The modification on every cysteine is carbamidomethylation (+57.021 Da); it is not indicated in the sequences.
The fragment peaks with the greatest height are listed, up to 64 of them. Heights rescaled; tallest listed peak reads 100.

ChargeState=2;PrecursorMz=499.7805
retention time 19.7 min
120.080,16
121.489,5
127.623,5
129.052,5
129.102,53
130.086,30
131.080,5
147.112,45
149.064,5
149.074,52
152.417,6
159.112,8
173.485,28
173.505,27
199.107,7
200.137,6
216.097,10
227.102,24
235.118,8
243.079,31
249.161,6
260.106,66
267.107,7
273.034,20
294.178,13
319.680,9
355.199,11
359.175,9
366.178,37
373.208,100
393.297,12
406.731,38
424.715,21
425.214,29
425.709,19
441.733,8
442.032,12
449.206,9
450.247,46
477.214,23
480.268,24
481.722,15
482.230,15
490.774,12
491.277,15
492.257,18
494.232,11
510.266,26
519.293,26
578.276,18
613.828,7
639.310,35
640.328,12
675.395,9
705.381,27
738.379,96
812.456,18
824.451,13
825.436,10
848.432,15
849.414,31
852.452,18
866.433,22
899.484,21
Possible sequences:
- VSHRPGAFK, 0.99
Chemical formula: C45H71N15O11
Mass error: +0.7 ppm
Intensity explained: 32%
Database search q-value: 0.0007
Taxon: Mus musculus
Measured neutral mass: 997.546 Da
Peptide ends: one end was not made by the enzyme
Order not fixed by the main ion series: P5-A7
Peak identities:
m/z 147.112: y1
m/z 294.178: y2
m/z 519.293: y5
m/z 675.395: y6
m/z 812.456: y7
m/z 406.731: y7++
m/z 899.484: y8
m/z 450.247: y8++
m/z 480.268: b4
m/z 705.381: b7
m/z 852.452: b8
m/z 129.102: y1-H2O
m/z 130.086: y1-NH3
m/z 441.733: y8-NH3++
m/z 159.112: a2
m/z 824.451: a8
m/z 490.774: p-H2O++
m/z 120.080: Imm-F
m/z 491.277: p-H2O++ M+1

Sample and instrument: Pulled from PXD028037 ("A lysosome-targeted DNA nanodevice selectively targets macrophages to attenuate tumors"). The sample comes from Mus musculus. Enzyme used for proteolysis: trypsin. Spectra were recorded on Orbitrap Fusion Lumos using HCD fragmentation.